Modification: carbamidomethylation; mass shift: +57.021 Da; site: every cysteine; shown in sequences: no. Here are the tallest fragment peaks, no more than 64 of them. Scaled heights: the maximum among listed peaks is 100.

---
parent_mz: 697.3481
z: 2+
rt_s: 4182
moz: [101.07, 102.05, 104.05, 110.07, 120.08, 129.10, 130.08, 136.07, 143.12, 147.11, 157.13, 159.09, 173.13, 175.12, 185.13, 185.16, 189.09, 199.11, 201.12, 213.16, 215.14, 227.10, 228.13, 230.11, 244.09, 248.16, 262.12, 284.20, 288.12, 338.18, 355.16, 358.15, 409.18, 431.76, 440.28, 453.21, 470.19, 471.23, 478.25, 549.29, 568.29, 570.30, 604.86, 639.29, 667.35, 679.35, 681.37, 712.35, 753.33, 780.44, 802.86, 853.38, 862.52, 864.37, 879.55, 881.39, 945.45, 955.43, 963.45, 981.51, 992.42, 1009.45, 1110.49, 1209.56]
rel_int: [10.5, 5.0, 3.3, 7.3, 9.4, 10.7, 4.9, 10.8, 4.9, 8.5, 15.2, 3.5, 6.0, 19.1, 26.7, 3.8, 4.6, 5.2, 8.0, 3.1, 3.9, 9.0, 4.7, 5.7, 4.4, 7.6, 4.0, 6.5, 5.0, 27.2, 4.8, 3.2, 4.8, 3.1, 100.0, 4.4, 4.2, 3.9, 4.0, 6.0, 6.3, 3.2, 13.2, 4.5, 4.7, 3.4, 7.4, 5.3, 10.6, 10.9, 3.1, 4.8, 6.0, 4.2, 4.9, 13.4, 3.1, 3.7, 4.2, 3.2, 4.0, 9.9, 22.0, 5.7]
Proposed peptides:
#1 LAVTQQNWDYR: 99%
Elemental formula: C62H92N18O19; Theoretical neutral mass: 1392.6786 Da; Mass error: +2.2 ppm; Share of listed intensity explained: 36%; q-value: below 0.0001; Protein: DDB1- and CUL4-associated factor 11 (DCAF11, A0A671VPV0); Taxon: Sparus aurata; Order taken from the database: L1-A2
What each peak is:
338.18 y2
185.13 b2
1110.49 y8
175.12 y1
157.13 a2
881.39 y6
136.07 imm. Y
753.33 y5
101.07 imm. Q
1009.45 y7
284.20 b3
1209.56 y9
639.29 y4
453.21 y3
864.37 y6-NH3
992.42 y7-NH3
159.09 imm. W

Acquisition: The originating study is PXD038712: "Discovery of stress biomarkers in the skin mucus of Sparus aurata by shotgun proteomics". The sample was obtained from Sparus aurata. Digestion enzyme: trypsin. Data acquired on Q Exactive.